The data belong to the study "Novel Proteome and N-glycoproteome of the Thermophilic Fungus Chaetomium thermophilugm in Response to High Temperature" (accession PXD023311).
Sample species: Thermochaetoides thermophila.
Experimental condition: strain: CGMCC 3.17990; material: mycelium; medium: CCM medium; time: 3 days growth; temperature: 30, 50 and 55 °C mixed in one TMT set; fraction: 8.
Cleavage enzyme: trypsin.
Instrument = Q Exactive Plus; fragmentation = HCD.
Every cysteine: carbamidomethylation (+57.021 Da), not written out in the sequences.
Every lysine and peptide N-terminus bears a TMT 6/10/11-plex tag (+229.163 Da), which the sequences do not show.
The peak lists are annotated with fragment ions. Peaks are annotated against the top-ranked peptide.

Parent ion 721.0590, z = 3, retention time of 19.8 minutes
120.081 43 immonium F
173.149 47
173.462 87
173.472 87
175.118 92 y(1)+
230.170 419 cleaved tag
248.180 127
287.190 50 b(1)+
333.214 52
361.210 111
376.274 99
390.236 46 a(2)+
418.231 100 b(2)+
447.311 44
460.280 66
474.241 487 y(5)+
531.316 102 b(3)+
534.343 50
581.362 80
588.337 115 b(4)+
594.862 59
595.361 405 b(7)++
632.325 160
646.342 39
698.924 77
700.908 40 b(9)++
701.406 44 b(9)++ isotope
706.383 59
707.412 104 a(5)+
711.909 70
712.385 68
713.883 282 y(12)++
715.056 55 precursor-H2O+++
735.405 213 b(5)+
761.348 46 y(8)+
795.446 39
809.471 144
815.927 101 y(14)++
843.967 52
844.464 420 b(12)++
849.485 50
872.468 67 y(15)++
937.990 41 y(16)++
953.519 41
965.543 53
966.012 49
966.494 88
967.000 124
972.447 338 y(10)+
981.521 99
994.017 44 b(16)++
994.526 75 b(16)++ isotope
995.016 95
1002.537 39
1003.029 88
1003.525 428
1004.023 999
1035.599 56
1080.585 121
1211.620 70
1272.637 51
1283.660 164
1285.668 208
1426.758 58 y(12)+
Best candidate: GMIGFPKPNTADGGQGR - 99%
Chemical formula: C88[13C]8H155N25[15N]2O27S
Precursor mass error: +1.7 ppm
Intensity explained: 46%
Cleavages seen: 9 of 16
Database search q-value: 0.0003
Species: Chaetomium thermophilum
Precursor neutral mass: 2160.155 Da